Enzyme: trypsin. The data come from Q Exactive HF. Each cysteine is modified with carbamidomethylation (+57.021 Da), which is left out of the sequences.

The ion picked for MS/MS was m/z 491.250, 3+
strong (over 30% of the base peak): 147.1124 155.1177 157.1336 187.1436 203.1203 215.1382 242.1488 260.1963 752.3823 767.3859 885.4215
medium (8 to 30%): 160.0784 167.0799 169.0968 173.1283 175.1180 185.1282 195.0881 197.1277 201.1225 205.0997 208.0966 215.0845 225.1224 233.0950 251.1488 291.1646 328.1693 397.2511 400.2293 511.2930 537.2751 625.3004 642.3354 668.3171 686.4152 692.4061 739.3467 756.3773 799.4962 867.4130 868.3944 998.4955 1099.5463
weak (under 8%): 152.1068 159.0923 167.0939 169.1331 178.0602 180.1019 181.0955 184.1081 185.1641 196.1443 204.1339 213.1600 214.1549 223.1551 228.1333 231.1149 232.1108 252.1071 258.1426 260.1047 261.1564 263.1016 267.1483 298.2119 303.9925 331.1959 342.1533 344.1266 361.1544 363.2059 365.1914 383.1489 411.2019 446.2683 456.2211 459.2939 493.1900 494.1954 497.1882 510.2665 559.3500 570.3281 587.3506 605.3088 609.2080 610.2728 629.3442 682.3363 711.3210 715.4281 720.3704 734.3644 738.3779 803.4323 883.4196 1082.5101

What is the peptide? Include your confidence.
LQMTIENMNHLK
Reliability: 99%

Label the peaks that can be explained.
* 147.1124 = y1
* 260.1963 = y2
* 397.2511 = y3
* 511.2930 = y4
* 642.3354 = y5
* 756.3773 = y6
* 885.4215 = y7
* 998.4955 = y8
* 1099.5463 = y9
* 242.1488 = b2
* 625.3004 = y5-17
* 739.3467 = y6-17
* 867.4130 = y7-18
* 868.3944 = y7-17
* 1082.5101 = y9-17
* 225.1224 = b2-17
* 456.2211 = b4-18
* 214.1549 = a2
* 361.1544 = int QMT
* 365.1914 = int NHL
* 383.1489 = int MNH
* 497.1882 = int NMNH

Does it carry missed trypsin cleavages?
No site was missed.

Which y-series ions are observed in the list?
y1, y2, y3, y4, y5, y6, y7, y8 and y9.